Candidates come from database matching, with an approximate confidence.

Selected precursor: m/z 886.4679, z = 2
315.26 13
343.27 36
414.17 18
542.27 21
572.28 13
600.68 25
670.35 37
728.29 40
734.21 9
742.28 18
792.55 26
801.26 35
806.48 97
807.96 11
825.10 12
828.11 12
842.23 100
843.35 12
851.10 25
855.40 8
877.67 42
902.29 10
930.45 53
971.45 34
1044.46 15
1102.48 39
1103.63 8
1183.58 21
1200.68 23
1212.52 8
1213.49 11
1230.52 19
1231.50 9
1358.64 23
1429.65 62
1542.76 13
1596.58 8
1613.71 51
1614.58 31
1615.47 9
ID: (+229.16)-LAQQMENRPSVQAA, 99%
PTMs: a TMT 6/10/11-plex tag on the N-terminus
Molecular formula: C71[13C]4H127N22[15N]O24S
Monoisotopic mass: 1770.9250 Da
Share of listed intensity explained: 77%
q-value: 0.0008
Source protein: Chromatin target of PRMT1 protein (CHTOP, Q9Y3Y2)
Precursor neutral mass: 1770.921 Da
Peptide ends: one end was not made by the enzyme
Residues the ladder does not order: P9-V11
Peak identities: a1 (315.26), b1 (343.27), b2 (414.17), b3 (542.27), y6 (572.28), b8^2 (600.68), b4 (670.35), y7 (728.29), b11^2 (742.28), b5 (801.26), b12^2 (806.48), y8 or b13^2 (842.23), precursor-H2O^2 (877.67), b6 (930.45), y9 (971.45), b7 (1044.46), y10 (1102.48), y10 13C (1103.63), b8-NH3 (1183.58), b8 (1200.68), y11-H2O (1212.52), y11-NH3 (1213.49), y11 (1230.52), y11 13C (1231.50), y12 (1358.64), y13 (1429.65)

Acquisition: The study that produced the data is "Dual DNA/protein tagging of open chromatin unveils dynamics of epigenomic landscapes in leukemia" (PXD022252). The sample material stems from Homo sapiens. Sample conditions: material: nuclear lysate; extract: streptavidin enrichment of biotin-tagged chromatin proteins. The protein sample was treated with trypsin for digestion. The instrument was LTQ Orbitrap, and the fragmentation method was CID. MS2 resolution: low (0.5 m/z tolerance).